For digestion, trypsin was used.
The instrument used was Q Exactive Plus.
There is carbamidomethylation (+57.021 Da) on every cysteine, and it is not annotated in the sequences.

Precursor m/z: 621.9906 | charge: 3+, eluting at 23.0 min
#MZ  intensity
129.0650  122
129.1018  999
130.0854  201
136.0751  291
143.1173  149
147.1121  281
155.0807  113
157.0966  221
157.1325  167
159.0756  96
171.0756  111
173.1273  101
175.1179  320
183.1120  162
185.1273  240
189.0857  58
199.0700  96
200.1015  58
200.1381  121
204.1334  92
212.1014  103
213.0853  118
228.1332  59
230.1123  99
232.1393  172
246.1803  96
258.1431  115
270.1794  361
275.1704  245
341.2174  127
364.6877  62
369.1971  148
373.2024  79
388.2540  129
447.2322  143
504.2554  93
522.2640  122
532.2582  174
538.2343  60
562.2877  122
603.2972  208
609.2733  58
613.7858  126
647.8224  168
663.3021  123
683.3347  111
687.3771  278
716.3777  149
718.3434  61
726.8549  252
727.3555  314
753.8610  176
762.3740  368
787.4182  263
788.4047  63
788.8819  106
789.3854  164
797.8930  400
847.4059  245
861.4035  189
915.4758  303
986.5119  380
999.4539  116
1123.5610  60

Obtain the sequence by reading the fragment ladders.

Precursor m/z = 621.9906, charge = 3+, neutral mass = 1862.950 Da.

y ions, from the C-terminus, starting at water plus a proton (19.018):
y1 175.1179: +156.1001 = R
y2 232.1393: +57.0214 = G
y3 369.1971: +137.0578 = H
y4 532.2582: +163.0611 = Y
y5 603.2972: +71.0390 = A
y6 716.3777: +113.0805 = L/I
y7 787.4182: +71.0405 = A
y8 915.4758: +128.0576 = Q
y9 986.5119: +71.0361 = A
y10 1123.5610: +137.0491 = H
Whole peptide (MH+) minus the last y ion: 740.40 = an unresolved gap

Start at 1.007 (a proton) and follow the b series from the N-terminus:
b? 157.0966: +156.0893 = possibly R, or G + V
b? 270.1794: +113.0828 = L/I
b? 341.2174: +71.0380 = A

From b 341.2174, y 1123.5610 and the neutral mass: 400.19 = an unresolved gap

Partial sequence: [156.0893 Da]LA[400.19 Da]HAQALAYHGR. Leu and Ile weigh the same, so both are written L.

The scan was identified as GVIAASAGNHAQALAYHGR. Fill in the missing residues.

GV accounts for the 156.0893 gap (calc. 156.090).
ASAGN accounts for the 400.19 gap (calc. 400.171).
The whole peptide comes to 1862.950 Da, against 1862.950 measured.

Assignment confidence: 99%
Peak assignments: internal AG 129.07, a2 129.10, imm. Y 136.08, b2 157.10, internal IA-28 157.13, internal AS 159.08, y1 175.12, internal IA 185.13, internal AQ 200.10, internal AAS-18 212.10, internal AAS 230.11, y2 232.14, b3 270.18, b4 341.22, y3 369.20, y4 532.26, y10^2+ 562.29, y5 603.30, y12^2+ 647.82, y13^2+ 683.33, y6 716.38, y14-17^2+ 718.34, y14^2+ 726.85, y14^2+ isotope 727.36, y15-17^2+ 753.86, y15^2+ 762.37, y7 787.42, y16-18^2+ 788.88, y16-17^2+ 789.39, y16^2+ 797.89, y8 915.48, y9 986.51, y10 1123.56